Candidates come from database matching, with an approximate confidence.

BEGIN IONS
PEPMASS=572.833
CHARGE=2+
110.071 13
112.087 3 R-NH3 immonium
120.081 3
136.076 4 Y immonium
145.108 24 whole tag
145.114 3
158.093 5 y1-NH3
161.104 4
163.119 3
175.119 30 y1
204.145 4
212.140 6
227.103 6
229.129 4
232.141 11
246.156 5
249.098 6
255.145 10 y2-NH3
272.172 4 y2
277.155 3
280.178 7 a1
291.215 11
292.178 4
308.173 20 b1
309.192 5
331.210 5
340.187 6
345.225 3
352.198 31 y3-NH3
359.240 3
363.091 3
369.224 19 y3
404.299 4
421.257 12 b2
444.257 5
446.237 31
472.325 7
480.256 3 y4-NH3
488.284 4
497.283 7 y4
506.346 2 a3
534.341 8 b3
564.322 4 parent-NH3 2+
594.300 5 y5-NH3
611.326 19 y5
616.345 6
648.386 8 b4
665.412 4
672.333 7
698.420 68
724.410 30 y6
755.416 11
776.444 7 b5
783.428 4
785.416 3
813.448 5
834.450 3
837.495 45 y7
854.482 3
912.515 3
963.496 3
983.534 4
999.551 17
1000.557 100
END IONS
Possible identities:
* (+144.10)-YLLNQPPR, 0.99
Modifications: an iTRAQ 4-plex tag on the N-terminus | Chemical formula: C50[13C]3H85N14[15N]O13 | Bond coverage: 7 of 7 | Source protein: Long-chain fatty acid transport protein 4 (Slc27a4, Q91VE0) | Position in protein: 340-347 | Order not fixed by the main ion series: none

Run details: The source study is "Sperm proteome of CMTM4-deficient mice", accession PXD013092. Origin (species): Mus musculus. Sample conditions: material: sperm; itraq mix: Cmtm4 knockout and wild type. Digestion was done with trypsin. Instrument of acquisition: Q Exactive.